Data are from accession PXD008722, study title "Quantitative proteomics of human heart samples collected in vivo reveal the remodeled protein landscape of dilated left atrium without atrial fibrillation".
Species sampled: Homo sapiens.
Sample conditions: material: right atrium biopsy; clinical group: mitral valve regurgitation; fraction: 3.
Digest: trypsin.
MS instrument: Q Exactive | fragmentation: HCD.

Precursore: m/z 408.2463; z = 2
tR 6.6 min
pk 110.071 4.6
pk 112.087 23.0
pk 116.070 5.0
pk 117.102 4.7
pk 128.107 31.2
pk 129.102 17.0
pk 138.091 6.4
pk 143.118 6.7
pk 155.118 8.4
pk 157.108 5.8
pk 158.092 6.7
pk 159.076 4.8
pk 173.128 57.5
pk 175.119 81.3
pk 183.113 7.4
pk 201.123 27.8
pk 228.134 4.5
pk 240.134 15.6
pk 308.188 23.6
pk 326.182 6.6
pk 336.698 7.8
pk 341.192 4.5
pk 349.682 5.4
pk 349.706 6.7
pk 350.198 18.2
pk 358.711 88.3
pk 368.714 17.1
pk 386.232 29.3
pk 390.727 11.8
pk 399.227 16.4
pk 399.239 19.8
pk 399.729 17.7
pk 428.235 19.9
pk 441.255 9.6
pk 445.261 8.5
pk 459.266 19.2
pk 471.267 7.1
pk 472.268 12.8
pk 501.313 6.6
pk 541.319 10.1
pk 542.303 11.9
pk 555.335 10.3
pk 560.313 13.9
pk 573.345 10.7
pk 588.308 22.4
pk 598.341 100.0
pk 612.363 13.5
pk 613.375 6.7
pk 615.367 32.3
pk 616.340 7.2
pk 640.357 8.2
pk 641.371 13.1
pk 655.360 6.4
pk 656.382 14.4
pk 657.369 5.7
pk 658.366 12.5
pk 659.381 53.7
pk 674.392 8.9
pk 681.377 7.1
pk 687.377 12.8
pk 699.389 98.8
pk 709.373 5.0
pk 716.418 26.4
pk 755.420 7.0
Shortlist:
  VTGLNRR | fairly high, 95%
PTMs: none
Molecular formula: C33H62N14O10
Theoretical neutral mass: 814.4773 Da
Precursor error: +0.9 ppm
Matched intensity: 61%
Cleavages seen: 4 of 6
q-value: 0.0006
Source protein: Polyribonucleotide nucleotidyltransferase 1, mitochondrial (PNPT1, Q8TCS8)
Location: 440-446
Organism: Homo sapiens
Precursor neutral mass: 814.478 Da
Fragment matches:
pk 110.071 4.6 <?>
pk 112.087 23.0 <R-NH3 immonium>
pk 116.070 5.0 <?>
pk 117.102 4.7 <?>
pk 128.107 31.2 <?>
pk 129.102 17.0 <?>
pk 138.091 6.4 <?>
pk 143.118 6.7 <?>
pk 155.118 8.4 <?>
pk 157.108 5.8 <y(1)-H2O>
pk 158.092 6.7 <y(1)-NH3>
pk 159.076 4.8 <internal TG>
pk 173.128 57.5 <a(2)>
pk 175.119 81.3 <y(1)>
pk 183.113 7.4 <b(2)-H2O>
pk 201.123 27.8 <b(2)>
pk 228.134 4.5 <internal LN>
pk 240.134 15.6 <b(3)-H2O>
pk 308.188 23.6 <y(5)++>
pk 326.182 6.6 <?>
pk 336.698 7.8 <?>
pk 341.192 4.5 <?>
pk 349.682 5.4 <?>
pk 349.706 6.7 <y(6)-H2O++>
pk 350.198 18.2 <y(6)-NH3++>
pk 358.711 88.3 <y(6)++>
pk 368.714 17.1 <?>
pk 386.232 29.3 <?>
pk 390.727 11.8 <?>
pk 399.227 16.4 <?>
pk 399.239 19.8 <parent-H2O++>
pk 399.729 17.7 <parent-NH3++>
pk 428.235 19.9 <y(3)-NH3>
pk 441.255 9.6 <internal GLNR>
pk 445.261 8.5 <y(3)>
pk 459.266 19.2 <?>
pk 471.267 7.1 <?>
pk 472.268 12.8 <?>
pk 501.313 6.6 <?>
pk 541.319 10.1 <y(4)-NH3>
pk 542.303 11.9 <?>
pk 555.335 10.3 <?>
pk 560.313 13.9 <?>
pk 573.345 10.7 <?>
pk 588.308 22.4 <?>
pk 598.341 100.0 <y(5)-NH3>
pk 612.363 13.5 <?>
pk 613.375 6.7 <a(6)>
pk 615.367 32.3 <y(5)>
pk 616.340 7.2 <?>
pk 640.357 8.2 <?>
pk 641.371 13.1 <b(6)>
pk 655.360 6.4 <?>
pk 656.382 14.4 <?>
pk 657.369 5.7 <?>
pk 658.366 12.5 <?>
pk 659.381 53.7 <?>
pk 674.392 8.9 <?>
pk 681.377 7.1 <?>
pk 687.377 12.8 <?>
pk 699.389 98.8 <y(6)-NH3>
pk 709.373 5.0 <?>
pk 716.418 26.4 <y(6)>
pk 755.420 7.0 <?>